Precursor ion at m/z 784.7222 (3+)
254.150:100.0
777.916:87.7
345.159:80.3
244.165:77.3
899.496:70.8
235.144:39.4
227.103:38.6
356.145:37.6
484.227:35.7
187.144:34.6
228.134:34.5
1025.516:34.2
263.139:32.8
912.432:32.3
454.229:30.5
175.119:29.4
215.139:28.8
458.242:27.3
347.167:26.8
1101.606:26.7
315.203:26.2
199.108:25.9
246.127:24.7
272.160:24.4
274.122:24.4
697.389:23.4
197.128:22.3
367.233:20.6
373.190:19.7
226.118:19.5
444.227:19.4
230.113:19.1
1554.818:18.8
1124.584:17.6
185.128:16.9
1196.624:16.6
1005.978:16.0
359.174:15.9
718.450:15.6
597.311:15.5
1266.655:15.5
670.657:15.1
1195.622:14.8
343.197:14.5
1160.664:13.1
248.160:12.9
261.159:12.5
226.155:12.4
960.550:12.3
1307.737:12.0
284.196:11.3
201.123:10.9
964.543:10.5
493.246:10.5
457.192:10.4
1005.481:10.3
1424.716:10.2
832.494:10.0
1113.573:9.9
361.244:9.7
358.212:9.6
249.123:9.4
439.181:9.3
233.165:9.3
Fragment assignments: 254.150: b3-H2O, 244.165: a3, 356.145: PEE internal, 484.227: y4, 187.144: a2, 1025.516: y8, 912.432: y7, 175.119: y1, 215.139: b2, 347.167: y3, 315.203: a4, 272.160: b3, 197.128: b2-H2O, 226.118: GAP internal, 230.113: TGA internal, 1124.584: y9, 1196.624: y10 iso1, 1005.978: y18^2 iso1, 597.311: y5, 1266.655: y11, 1195.622: y10, 343.197: b4, 284.196: AVI internal, 457.192: PEET internal, 1005.481: y18^2, 1424.716: y13
Ranking:
  ITGAPEETESAAAVIEWLHGDR | near certain, 99%
Precursor error: +2.3 ppm
Cleavages seen: 13 of 21
Precursor neutral mass: 2351.145 Da

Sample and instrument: The protein sample was treated with trypsin for digestion. Setup: Q Exactive, HCD.